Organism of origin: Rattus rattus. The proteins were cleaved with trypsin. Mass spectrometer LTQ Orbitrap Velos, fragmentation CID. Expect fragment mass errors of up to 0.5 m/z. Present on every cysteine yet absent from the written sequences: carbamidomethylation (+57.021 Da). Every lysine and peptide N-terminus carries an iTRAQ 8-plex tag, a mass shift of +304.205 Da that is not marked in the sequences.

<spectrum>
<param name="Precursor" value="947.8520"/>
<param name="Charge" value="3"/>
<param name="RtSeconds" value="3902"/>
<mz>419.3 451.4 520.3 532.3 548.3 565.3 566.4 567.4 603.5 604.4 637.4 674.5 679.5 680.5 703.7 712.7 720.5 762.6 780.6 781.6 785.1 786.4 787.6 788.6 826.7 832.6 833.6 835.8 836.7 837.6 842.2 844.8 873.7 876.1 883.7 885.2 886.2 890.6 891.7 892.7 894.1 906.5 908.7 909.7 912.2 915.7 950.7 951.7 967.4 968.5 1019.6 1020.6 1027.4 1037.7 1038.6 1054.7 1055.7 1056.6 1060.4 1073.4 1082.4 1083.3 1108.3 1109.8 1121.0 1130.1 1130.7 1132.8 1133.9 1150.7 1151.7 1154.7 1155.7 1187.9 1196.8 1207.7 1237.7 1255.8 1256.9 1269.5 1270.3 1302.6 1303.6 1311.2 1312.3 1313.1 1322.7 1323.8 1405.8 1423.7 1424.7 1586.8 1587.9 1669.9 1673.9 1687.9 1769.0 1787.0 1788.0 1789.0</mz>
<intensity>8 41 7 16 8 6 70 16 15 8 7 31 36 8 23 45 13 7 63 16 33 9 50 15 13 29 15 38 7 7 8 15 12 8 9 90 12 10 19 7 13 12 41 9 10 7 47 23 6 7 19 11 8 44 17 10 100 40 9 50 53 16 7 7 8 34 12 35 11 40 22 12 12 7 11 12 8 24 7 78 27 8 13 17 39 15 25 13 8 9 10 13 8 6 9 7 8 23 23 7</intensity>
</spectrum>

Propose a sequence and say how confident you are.
NLAALYSIGDTYTVFQTLDK
Probability correct: 0.99

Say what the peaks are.
419.3,b1
451.4,y1
532.3,b2
566.4,y2
567.4,y2 iso1
603.5,b3
604.4,b3 iso1
674.5,b4
679.5,y3
680.5,y3 iso1
703.7,b11-H2O++
712.7,b11++
762.6,y4-H2O
780.6,y4
781.6,y4 iso1
785.1,b12-H2O++
787.6,b5
788.6,b5 iso1
835.8,b13-H2O++
844.8,b13++
885.2,b14-H2O++
890.6,y5-H2O
891.7,y5-NH3
892.7,y5-NH3 iso1
894.1,b14++ or y13-H2O++
908.7,y5
909.7,y5 iso1
950.7,b6
951.7,b6 iso1
1037.7,b7
1038.6,b7 iso1
1055.7,y6
1056.6,y6 iso1
1073.4,b17-H2O++
1082.4,b17++
1132.8,b8-H2O
1133.9,b8-H2O iso1
1150.7,b8
1151.7,b8 iso1
1154.7,y7
1155.7,y18++
1207.7,b9
1237.7,y8-H2O
1255.8,y8
1256.9,y8 iso1
1322.7,b10
1323.8,b10 iso1
1405.8,b11-H2O
1423.7,b11
1424.7,b11 iso1
1669.9,b13-H2O
1687.9,b13
1769.0,b14-H2O
1787.0,b14
1788.0,b14 iso1

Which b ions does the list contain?
b1, b2, b3, b4, b5, b6, b7, b8, b9, b10, b11, b13, b14 and b17.

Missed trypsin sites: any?
None were missed.

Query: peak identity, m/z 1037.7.
The annotation at m/z 1037.7 is b7, which stands for the first 7 residues (NLAALYS), charge 1+.